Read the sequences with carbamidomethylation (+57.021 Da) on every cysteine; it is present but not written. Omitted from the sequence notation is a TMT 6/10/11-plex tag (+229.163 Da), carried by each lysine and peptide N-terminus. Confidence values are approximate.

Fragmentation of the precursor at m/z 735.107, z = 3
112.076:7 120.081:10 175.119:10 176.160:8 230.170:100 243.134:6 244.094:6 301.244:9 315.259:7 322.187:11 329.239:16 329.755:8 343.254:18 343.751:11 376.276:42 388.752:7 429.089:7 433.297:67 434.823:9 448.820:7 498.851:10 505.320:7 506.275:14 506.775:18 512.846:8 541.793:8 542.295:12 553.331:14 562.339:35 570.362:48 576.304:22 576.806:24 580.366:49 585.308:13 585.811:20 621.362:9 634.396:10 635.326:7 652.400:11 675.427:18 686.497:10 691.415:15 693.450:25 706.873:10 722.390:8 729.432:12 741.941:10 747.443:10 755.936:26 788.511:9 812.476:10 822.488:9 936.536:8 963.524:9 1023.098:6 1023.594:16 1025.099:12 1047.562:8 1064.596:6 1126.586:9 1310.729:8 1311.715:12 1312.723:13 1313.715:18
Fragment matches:
m/z 376.28: y1
m/z 433.30: y2
m/z 580.37: y3
m/z 693.45: y4
m/z 822.49: y5
m/z 936.54: y6
m/z 1064.60: y7
m/z 329.24: b1
m/z 686.50: b2
m/z 343.75: b2²⁺
m/z 448.82: b4²⁺
m/z 512.85: b5²⁺
m/z 570.36: b6²⁺
m/z 634.40: b7²⁺
m/z 691.42: b8²⁺
m/z 755.94: b9²⁺
m/z 812.48: b10²⁺
m/z 1047.56: y7-NH3
m/z 301.24: a1
m/z 729.43: precursor-NH3³⁺
m/z 243.13: internal-EL
m/z 244.09: internal-QD
m/z 120.08: immonium F
m/z 230.17: whole tag
Proposed peptides:
#1 VKPLQDQNELFGK - 99%
Molecular formula: C92[13C]12H170N21[15N]3O27
Theoretical neutral mass: 2202.2981 Da
Intensity explained: 52%
Neutral mass: 2202.299 Da
Stretches of unproven order: P3-L4

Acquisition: Sampled organism(s): Rattus norvegicus. Recorded for this sample: strain: INS-1E; material: cell lysate; medium: Krebs-Ringer bicarbonate HEPES buffer; multiplexed conditions: high glucose 16.7 mM and low glucose 2.5 mM at 5, 30 and 60 min. Peptides were generated by digestion with trypsin. Instrument of acquisition: LTQ Orbitrap Elite.